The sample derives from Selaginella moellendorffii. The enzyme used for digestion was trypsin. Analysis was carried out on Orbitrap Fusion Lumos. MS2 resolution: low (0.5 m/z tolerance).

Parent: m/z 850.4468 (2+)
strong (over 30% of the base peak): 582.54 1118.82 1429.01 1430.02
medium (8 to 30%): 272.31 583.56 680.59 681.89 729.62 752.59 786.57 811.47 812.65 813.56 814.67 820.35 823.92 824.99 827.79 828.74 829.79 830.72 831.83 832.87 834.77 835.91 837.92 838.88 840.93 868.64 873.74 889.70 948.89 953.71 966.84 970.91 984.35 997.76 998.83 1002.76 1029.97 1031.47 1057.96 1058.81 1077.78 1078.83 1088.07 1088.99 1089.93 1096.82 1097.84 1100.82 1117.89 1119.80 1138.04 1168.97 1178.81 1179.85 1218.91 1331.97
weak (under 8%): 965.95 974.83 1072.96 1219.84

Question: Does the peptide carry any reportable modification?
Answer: Yes. Modification entry: cyclisation to pyroglutamate on the N-terminus and oxidation on M8.

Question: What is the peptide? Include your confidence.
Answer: [Gln->pyro-Glu]-QLILATGM[Oxidation]SGFPNVPR [confident]

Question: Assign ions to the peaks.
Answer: y2 272.31, y5 582.54, y5 M+1 583.56, b7 680.59, y6 729.62, y7 786.57, b8 827.79, y8 873.74, b10-H2O 953.71, y9-H2O 1002.76, y10 1077.78, y10 M+1 1078.83, b11-H2O 1100.82, b11 1118.82, b11 M+1 1119.80, y11 1178.81, y11 M+1 1179.85, b14 1429.01, b14 M+1 1430.02

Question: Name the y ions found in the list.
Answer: y2, y5, y6, y7, y8, y10 and y11.